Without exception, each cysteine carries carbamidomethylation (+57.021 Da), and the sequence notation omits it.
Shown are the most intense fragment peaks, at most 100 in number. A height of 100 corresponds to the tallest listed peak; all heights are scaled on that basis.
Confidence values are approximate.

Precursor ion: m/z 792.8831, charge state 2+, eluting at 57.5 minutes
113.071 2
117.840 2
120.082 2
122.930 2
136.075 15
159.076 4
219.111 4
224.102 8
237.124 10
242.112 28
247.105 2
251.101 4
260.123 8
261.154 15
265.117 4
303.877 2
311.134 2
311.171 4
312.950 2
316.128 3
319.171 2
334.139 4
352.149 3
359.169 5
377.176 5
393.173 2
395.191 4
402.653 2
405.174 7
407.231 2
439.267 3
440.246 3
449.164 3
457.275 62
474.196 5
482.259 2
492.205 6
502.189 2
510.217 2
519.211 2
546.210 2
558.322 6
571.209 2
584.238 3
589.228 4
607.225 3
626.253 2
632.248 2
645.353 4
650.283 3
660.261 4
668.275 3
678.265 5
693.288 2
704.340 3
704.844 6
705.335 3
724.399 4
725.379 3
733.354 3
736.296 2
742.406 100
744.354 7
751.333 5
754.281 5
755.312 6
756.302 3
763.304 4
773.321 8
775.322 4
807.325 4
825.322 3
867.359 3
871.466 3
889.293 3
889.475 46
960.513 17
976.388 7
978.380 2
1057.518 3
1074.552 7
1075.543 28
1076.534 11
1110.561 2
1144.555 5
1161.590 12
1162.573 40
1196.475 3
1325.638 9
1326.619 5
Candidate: ASTYSN[Deamidated]AFPSTPVNK (0.99)
Modified residues: deamidation on N6
Monoisotopic mass: 1583.7468 Da
Precursor mass error: +3.1 ppm
Share of listed intensity explained: 70%
Backbone bonds with an ion: 11 of 14
From protein: Sucrase-isomaltase, intestinal (Mgam, A0A571BF69)
Neutral mass: 1583.752 Da
Order taken from the database: A1-S2, P12-V13, N14-K15
What each peak is: Imm-F (120.082), Imm-Y (136.075), b(2) (159.076), int AF (219.111), int TY-CO (237.124), b(3)-H2O (242.112), int TY-H2O (247.105), int YS (251.101), b(3) (260.123), y(2) (261.154), int TY (265.117), int PVN (311.171), int N[Deamidated]AF (334.139), int STY (352.149), b(4)-H2O (405.174), y(4)-H2O (439.267), y(4)-NH3 (440.246), y(4) (457.275), int PSTPV (482.259), b(5)-H2O (492.205), b(5) (510.217), y(5) (558.322), y(6) (645.353), b(7)-H2O (678.265), y(13)-H2O 2+ (704.844), y(13)-NH3 2+ (705.335), y(7)-H2O (724.399), y(7)-NH3 (725.379), y(7) (742.406), y(8)-H2O (871.466), y(8) (889.475), y(9) (960.513), y(10)-H2O (1057.518), y(10) (1075.543), y(11)-H2O (1144.555), y(11) (1162.573), y(12) (1325.638)

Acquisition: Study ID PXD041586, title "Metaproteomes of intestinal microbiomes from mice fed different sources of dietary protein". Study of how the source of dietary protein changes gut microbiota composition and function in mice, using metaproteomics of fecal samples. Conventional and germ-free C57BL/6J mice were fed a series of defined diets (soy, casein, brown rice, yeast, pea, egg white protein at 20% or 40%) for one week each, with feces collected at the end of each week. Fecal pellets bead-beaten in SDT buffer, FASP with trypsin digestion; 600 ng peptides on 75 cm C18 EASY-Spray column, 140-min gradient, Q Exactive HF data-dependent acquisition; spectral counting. Sample conditions: strain: C57BL/6J; material: feces; treatment: 20% casein protein diet. Proteins were proteolysed with trypsin. The peptide ions were fragmented by HCD; the mass spectrometer was Q Exactive HF.